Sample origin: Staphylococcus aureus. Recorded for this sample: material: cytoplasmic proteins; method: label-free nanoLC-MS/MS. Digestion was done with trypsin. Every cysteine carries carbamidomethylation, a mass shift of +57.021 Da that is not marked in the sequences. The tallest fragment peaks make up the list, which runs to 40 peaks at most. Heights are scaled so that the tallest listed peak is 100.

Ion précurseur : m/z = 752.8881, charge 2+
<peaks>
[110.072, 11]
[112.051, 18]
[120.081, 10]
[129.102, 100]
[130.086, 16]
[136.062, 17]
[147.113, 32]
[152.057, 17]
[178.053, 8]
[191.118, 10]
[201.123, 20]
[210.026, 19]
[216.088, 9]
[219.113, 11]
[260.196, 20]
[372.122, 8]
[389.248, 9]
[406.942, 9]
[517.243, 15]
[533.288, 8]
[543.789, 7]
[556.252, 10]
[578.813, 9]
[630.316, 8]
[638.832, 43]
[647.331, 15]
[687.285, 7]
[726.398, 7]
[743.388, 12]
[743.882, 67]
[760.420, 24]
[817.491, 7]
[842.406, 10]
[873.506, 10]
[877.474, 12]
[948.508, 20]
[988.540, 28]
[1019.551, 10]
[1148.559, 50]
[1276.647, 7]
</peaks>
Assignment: EVKCDILNSGELK (prob. 99%)
Calculated monoisotopic mass: 1503.7603 Da
Error: +0.9 ppm
Share of listed intensity explained: 65%
Backbone bonds with an ion: 9 of 12
Source protein: Pyruvate kinase (pyk, Q99TG5)
Position in protein: 141-153
Organism: Staphylococcus aureus
Neutral mass: 1503.762 Da
Matched peaks:
y(1)	147.113
y(2)	260.196
y(5)	533.288
y(6)	647.331
y(7)	760.420
y(8)	873.506
y(9)	988.540
y(10)	1148.559
y(11)	1276.647
y(11)++	638.832
b(4)	517.243
y(1)-H2O	129.102
y(1)-NH3	130.086
y(6)-NH3	630.316
y(7)-NH3	743.388
a(2)	201.123
precursor-H2O++	743.882